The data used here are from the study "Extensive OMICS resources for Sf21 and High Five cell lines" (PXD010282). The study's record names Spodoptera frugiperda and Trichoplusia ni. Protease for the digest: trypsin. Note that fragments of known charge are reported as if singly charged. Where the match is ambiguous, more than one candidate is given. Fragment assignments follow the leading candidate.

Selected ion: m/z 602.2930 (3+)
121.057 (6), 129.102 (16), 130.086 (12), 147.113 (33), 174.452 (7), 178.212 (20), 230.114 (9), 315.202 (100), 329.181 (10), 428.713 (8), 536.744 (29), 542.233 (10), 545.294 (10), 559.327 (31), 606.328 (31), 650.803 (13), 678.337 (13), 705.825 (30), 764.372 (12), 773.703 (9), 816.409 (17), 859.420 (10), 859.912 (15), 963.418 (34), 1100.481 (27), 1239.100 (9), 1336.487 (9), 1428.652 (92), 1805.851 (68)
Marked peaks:
147.113,y1
606.328,y5
859.420,y15^2
963.418,b9
1100.481,b10
650.803,b12^2
1428.652,b13
764.372,b14^2
129.102,y1-H2O
130.086,y1-NH3
542.233,b10-NH3^2
705.825,b13-H2O^2
230.114,internal-TQ
329.181,internal-VTQ
Potential peptides:
1) SSEFRPGSDHVTQVMK: firm
Chemical formula: C76H121N23O26S | Theoretical neutral mass: 1803.8574 Da | Precursor error: -0.1 ppm | Share of listed intensity explained: 49% | Bonds covered: 8 of 15 | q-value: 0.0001 | Precursor neutral mass: 1803.857 Da